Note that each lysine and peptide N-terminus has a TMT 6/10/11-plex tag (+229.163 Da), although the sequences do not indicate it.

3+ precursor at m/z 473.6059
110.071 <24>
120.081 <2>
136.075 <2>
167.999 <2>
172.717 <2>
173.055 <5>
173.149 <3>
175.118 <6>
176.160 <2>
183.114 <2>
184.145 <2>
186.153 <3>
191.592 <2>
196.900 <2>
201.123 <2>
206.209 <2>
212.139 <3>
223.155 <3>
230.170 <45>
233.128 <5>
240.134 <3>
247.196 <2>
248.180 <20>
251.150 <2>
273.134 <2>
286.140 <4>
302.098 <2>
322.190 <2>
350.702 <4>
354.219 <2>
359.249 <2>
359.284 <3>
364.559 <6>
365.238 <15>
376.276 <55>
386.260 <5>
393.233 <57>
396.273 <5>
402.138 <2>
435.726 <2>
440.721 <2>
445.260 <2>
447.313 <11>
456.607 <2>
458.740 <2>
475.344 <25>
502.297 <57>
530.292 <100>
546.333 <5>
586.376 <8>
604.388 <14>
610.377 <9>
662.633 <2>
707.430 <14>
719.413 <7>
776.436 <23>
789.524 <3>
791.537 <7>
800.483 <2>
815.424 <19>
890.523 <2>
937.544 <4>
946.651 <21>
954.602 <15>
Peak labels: 110.071 [imm H] | 136.075 [imm Y] | 173.055 [internal-GD] | 223.155 [internal-HI-CO] | 230.170 [tag ion] | 251.150 [internal-HI] | 286.140 [internal-IGD] | 302.098 [internal-GDE] | 322.190 [b3++] | 350.702 [b4++] | 359.249 [y1-NH3+] | 365.238 [a1+] | 376.276 [y1+] | 393.233 [b1+] | 445.260 [y6++] | 475.344 [y2+] | 502.297 [a2+] | 530.292 [b2+] | 586.376 [y3-H2O+] | 604.388 [y3+] | 719.413 [y4+] | 776.436 [y5+] | 815.424 [b5+]
Leading candidate: YHIGDEVK (confidence 0.99)
Mods: only the fixed ones | Formula: C59[13C]8H105N13[15N]2O18 | Theoretical neutral mass: 1417.7971 Da | Mass error: -0.9 ppm | Matched intensity: 72% | Protein match: Protein RRP5 homolog (PDCD11, A0A8P0SFM0) | Position in protein: 497-504

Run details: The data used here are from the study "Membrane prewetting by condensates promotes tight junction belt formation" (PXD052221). The specimen is from Canis lupus familiaris. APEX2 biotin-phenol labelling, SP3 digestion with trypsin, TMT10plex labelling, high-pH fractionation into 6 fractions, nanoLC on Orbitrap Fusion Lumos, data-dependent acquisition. The sample: strain: MDCK-II. enzyme=trypsin. Data were collected on Orbitrap Fusion Lumos.